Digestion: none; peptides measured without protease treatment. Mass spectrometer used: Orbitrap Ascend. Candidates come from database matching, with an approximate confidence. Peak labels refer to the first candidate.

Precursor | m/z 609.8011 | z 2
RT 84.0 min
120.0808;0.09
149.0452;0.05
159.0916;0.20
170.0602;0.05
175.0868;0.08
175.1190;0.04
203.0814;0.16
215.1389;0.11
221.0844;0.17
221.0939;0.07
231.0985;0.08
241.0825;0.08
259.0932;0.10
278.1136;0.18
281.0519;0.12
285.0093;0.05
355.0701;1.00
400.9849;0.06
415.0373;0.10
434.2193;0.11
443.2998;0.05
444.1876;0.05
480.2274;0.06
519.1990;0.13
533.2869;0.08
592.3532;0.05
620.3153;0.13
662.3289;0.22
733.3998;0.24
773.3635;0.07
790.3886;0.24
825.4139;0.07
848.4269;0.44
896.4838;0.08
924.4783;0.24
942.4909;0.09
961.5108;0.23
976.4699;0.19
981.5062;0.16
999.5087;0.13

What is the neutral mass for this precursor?
Result 1217.588 Da; calc: (m/z − 1.00728) × 2.

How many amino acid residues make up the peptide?
9 residues long.

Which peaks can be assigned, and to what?
790.3886,y6+
662.3289,y5+
159.0916,immonium W
976.4699,y7+
215.1389,a2+
434.2193,y3+
533.2869,y4+
773.3635,y6-NH3+
480.2274,y7-NH3++
444.1876,int WQE
175.1190,y1+

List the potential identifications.
EIWQEVMQR
Confidence: almost certain, 99%